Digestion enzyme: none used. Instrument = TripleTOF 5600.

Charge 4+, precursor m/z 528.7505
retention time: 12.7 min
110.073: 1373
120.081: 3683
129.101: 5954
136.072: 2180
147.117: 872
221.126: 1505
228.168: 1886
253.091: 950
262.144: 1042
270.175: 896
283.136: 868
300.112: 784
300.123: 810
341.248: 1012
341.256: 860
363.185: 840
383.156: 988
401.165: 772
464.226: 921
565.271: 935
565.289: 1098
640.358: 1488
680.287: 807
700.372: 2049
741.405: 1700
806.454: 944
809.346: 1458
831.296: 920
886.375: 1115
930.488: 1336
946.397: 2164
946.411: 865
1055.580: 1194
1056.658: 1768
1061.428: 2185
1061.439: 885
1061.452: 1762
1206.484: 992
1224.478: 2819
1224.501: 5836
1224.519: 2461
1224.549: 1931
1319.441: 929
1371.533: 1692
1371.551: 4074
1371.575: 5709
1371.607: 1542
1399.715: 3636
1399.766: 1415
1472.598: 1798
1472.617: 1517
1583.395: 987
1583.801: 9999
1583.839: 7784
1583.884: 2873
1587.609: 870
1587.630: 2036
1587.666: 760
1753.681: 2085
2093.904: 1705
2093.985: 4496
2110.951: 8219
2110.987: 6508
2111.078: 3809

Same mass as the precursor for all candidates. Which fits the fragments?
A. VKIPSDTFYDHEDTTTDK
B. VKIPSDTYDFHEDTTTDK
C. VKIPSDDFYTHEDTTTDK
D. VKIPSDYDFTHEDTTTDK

Answer: A (VKIPSDTFYDHEDTTTDK). b and y ions matched to peaks: 16 for A, 14 for B, 12 for C and 12 for D.

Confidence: 0.99
Explained peaks: {"262.144": "y2", "363.185": "y3", "464.226": "y4", "565.289": "y5", "809.346": "y7", "946.411": "y8", "1061.439": "y9", "1224.501": "y10", "1371.575": "y11", "1472.617": "y12", "1587.630": "y13", "886.375": "y15(2+)", "228.168": "b2", "341.256": "b3", "640.358": "b6", "741.405": "b7", "129.101": "y1-H2O", "1206.484": "y10-H2O", "401.165": "internal PSDT", "110.073": "imm H", "120.081": "imm F"}